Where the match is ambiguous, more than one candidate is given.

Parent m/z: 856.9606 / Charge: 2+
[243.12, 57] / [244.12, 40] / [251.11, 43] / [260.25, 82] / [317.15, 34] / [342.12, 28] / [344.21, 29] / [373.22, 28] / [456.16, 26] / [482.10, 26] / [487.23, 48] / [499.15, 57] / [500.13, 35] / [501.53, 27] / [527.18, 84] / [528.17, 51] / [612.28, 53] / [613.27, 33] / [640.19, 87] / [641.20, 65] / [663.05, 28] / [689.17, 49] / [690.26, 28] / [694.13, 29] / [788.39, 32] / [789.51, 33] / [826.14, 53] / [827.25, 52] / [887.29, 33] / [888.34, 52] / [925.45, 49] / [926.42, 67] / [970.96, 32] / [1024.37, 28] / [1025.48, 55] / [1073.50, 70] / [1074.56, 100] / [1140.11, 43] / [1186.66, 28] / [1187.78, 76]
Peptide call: ANGFHLWVVSDNLLK
Confidence: 0.99
Bonds covered: 9 of 14 | Protein match: Aspartate-semialdehyde dehydrogenase (asd, Q04797) | Taxon: Bacillus subtilis | Measured neutral mass: 1711.907 Da | Order not shown by the fragments: A1-G3, F4-H5, S10-D11, L14-K15
Peak assignments: 640.19 -> b6, 527.18 -> b5, 260.25 -> y2, 1073.50 -> y9, 243.12 -> b3, 826.14 -> b7, 925.45 -> b8, 689.17 -> y6, 487.23 -> y4, 887.29 -> y8, 788.39 -> y7, 373.22 -> y3, 1186.66 -> y10, 1024.37 -> b9, 690.26 -> y6 iso1

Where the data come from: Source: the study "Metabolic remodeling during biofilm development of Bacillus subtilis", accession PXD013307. Species sampled: Bacillus subtilis subsp. subtilis NCIB 3610 = ATCC 6051 = DSM 10. Experimental condition: strain: NCIB 3610; material: pellicle biofilm cells; time: 28 h. Proteins were proteolysed with trypsin. Precursor fragmentation: HCD. Fragment masses are of low resolution, good to about 0.5 m/z.